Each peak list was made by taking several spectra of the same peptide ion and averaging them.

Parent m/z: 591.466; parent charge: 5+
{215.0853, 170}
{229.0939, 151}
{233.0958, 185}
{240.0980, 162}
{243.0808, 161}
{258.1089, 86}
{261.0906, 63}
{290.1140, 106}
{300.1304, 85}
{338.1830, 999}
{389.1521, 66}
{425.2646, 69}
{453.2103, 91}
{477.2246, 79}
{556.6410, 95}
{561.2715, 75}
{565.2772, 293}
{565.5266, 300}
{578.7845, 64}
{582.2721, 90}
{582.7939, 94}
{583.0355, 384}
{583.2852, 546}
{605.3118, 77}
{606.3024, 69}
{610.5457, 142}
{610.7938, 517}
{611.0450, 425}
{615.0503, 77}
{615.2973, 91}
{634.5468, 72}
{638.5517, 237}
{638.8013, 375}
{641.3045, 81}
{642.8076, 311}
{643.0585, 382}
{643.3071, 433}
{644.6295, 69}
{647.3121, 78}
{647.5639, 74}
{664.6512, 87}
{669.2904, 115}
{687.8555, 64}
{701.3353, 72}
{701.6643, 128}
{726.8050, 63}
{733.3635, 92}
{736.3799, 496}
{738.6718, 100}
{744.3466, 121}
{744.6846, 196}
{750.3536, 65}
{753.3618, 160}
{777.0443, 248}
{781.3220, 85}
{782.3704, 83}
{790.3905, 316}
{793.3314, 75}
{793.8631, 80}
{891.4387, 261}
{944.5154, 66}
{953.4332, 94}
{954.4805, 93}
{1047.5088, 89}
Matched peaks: a2 (233.10); b2-H2O (243.08); b2 (261.09); y2 (338.18); internal MEQ (389.15); y3 (453.21); y8++ (477.22); y6 (782.37); y8 (953.43)
Candidates:
1. EMEQAGLRPSLM(+15.99)VDC(+57.02)S(+43.01)HGNSNKDYR	85%
Modifications: oxidation on M12, carbamidomethylation on C15 and carbamylation on S16; Calculated mass: 2952.2913 Da; Explained intensity: 16%; Bonds covered: 5 of 24; Protein match: Phospho-2-dehydro-3-deoxyheptonate aldolase, Tyr-sensitive (aroF, P00888); Position in protein: 253-277; Protein's organism: Escherichia coli; Order taken from the database: E1-M2, E3-H17, G18-N19, S20-K22, Y24-R25

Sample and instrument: Sample from Escherichia coli. Fragmentation type: HCD.